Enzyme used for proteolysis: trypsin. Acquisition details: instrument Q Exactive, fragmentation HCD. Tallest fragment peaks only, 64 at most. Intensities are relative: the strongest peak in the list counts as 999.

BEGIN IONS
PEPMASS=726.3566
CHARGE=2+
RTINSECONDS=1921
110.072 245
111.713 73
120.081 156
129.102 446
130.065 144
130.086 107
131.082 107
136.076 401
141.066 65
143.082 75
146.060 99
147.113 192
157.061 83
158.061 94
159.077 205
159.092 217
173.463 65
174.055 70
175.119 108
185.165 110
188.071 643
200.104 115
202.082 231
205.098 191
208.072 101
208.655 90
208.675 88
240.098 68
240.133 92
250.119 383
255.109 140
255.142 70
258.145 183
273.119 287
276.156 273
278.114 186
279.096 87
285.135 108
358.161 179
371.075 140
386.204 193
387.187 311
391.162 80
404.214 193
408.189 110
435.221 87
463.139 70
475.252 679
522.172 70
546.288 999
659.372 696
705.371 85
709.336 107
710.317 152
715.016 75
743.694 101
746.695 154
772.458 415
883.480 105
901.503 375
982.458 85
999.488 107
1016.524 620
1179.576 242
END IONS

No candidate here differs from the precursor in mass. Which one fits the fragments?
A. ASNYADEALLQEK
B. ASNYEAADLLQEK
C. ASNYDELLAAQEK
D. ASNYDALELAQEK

(C)

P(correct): 0.99
Peaks accounted for: 147.113 (y1), 276.156 (y2), 404.214 (y3), 475.252 (y4), 546.288 (y5), 659.372 (y6), 772.458 (y7), 901.503 (y8), 1016.524 (y9), 1179.576 (y10), 159.077 (b2), 273.119 (b3), 129.102 (y1-H2O), 130.086 (y1-NH3), 258.145 (y2-H2O), 386.204 (y3-H2O), 387.187 (y3-NH3), 883.480 (y8-H2O), 999.488 (y9-NH3), 141.066 (b2-H2O), 255.109 (b3-H2O), 131.082 (a2), 143.082 (internal-AA), 200.104 (internal-AQ), 202.082 (internal-SN), 250.119 (internal-NY-CO), 278.114 (internal-NY), 279.096 (internal-YD), 358.161 (internal-DEL), 136.076 (Y immonium)